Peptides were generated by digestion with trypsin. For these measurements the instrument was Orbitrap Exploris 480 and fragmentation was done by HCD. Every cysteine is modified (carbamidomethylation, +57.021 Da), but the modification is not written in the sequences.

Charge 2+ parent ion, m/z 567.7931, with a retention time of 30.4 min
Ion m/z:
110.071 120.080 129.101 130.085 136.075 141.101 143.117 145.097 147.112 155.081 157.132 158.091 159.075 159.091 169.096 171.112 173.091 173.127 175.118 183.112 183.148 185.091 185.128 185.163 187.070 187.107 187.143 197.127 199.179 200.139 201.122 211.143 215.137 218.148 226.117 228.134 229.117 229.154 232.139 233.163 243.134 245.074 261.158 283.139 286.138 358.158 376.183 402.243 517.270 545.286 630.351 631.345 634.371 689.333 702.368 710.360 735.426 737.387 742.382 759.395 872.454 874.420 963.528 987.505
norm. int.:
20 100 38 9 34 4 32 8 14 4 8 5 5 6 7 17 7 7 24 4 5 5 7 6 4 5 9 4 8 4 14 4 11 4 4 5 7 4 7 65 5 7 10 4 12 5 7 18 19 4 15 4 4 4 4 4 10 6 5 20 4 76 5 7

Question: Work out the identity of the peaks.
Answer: y1 175.12, y2 232.14, y4 402.24, y5 517.27, y6 630.35, y7 759.40, y8 874.42, y9 987.51, b2 261.16, b3 376.18, y1-NH3 158.09, a2 233.16, AV-CO internal 143.12, DA-CO internal 159.08, AV internal 171.11, DA internal 187.07, ID-CO internal 201.12, EI-CO internal 215.14, AVG internal 228.13, ID internal 229.12, EI internal 243.13, DE internal 245.07, DAV internal 286.14, IDE internal 358.16, imm(F) 120.08

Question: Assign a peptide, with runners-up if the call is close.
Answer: FIDEIDAVGR
P(correct): 0.99
Lower-ranked matches: none found

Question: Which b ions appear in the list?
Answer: b2 and b3.

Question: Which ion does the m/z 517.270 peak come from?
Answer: At m/z 517.270 the ion is y5, which denotes the last 5 residues (DAVGR), charge 1+.

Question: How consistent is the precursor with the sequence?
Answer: A theoretical m/z of 567.7931 puts the error at 0.0 ppm.

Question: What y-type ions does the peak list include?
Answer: y1, y2, y4, y5, y6, y7, y8 and y9.